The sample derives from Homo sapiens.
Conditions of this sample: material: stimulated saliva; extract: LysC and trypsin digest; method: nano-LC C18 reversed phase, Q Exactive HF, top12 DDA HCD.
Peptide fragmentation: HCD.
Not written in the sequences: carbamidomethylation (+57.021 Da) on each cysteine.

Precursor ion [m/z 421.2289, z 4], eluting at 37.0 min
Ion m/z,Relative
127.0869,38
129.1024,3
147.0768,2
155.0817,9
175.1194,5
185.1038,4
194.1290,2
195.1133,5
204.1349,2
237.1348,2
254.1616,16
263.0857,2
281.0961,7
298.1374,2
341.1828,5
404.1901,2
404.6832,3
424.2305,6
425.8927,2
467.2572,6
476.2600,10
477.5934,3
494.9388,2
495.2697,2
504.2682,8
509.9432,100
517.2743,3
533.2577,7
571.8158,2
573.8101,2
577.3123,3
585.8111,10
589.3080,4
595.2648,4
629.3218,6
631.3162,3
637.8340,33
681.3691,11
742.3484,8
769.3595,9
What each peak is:
127.0869	a2
147.0768	y1
155.0817	b2
195.1133	int(PP)
254.1616	int(PR)
341.1828	y3
467.2572	y9-H2O^2
476.2600	y9^2
477.5934	y13^3
509.9432	y14^3
577.3123	int(PRPPQ(+0.98))
589.3080	y11^2
629.3218	y12-NH3^2
637.8340	y12^2
681.3691	y6
Possible peptides:
- GPPRPPQ(+0.98)GGRPSRPPQ - 99%
Modifications: deamidation on Q7
Precursor mass error: +3.4 ppm
Backbone bonds with an ion: 8 of 15
Observed mass: 1680.886 Da
Residues the ladder does not order: G1-P2, P6-Q7, G8-R10, P11-R13